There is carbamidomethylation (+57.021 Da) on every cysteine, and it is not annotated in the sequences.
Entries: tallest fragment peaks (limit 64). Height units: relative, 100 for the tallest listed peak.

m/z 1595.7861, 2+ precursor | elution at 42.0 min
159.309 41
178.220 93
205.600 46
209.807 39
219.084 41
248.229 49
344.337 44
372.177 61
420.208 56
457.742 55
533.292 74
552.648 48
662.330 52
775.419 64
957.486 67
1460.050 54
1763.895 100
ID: LEEIDAIADNSEKPTFENTVQALELSGEK
Estimated probability: 60%
Measured neutral mass: 3189.558 Da
Annotation: y4 = 420.21, y5 = 533.29, y6 = 662.33, y7 = 775.42, b3 = 372.18, y9-NH3 = 957.49

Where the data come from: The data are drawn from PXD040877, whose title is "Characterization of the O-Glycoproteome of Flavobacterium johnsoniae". The sample comes from Flavobacterium johnsoniae UW101. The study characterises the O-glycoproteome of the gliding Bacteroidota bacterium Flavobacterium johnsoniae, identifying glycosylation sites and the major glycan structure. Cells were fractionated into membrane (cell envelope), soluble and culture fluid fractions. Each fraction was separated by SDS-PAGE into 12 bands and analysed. The sample: strain: UW101; extract: SDS-PAGE gel bands, trypsin digest. Digest: trypsin. The peptides were measured on Orbitrap Fusion Lumos.